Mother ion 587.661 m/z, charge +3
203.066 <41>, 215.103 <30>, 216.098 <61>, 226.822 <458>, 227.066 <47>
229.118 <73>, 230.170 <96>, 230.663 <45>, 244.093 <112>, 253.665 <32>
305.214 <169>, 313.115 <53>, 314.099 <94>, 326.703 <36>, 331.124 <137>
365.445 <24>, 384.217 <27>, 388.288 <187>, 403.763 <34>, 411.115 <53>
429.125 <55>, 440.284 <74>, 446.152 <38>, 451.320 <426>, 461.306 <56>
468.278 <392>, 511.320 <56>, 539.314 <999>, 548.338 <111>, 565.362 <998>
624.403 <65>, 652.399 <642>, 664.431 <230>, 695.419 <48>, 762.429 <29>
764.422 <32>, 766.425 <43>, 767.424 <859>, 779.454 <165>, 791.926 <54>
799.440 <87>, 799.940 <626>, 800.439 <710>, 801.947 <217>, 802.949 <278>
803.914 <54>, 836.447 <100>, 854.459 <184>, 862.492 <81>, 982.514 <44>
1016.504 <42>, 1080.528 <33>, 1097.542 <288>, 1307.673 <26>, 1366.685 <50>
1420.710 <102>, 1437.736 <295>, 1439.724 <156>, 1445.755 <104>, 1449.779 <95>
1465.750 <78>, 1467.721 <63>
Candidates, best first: {"[TMTpro]-YALDSQDVNK[TMTpro]": "99%"}
Formula: C65[13C]14H127N15[15N]4O25
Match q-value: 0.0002
Source protein: Uncharacterized protein (Bd2361, Q6MKM7)
Stretches of unproven order: none
Fragment ions: 203.066 int. DS, 215.103 int. DV, 216.098 int. SQ, 229.118 int. LD, 244.093 int. QD, 305.214 tag ion, 313.115 int. DSQ-18, 331.124 int. DSQ, 440.284 a_1, 446.152 int. DSQD, 451.320 y_1, 468.278 b_1, 511.320 a_2, 539.314 b_2, 548.338 y_2-17, 565.362 y_2, 624.403 a_3, 652.399 b_3, 664.431 y_3, 762.429 y_4-17, 767.424 b_4, 779.454 y_4, 836.447 b_5-18, 854.459 b_5, 982.514 b_6, 1097.542 b_7

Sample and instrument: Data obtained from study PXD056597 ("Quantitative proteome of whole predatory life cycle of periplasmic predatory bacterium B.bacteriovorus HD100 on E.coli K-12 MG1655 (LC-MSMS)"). The sample was prepared from Bdellovibrio bacteriovorus HD100. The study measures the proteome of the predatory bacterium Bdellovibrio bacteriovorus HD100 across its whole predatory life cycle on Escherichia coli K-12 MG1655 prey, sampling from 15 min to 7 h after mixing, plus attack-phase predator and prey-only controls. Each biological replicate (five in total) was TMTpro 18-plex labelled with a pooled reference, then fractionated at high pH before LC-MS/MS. Experimental condition: strain: HD100 and K-12 MG1655; material: cell pellet; genotype: wild type; medium: Ca/HEPES buffer. Enzyme: trypsin. Measured on Orbitrap Fusion Lumos.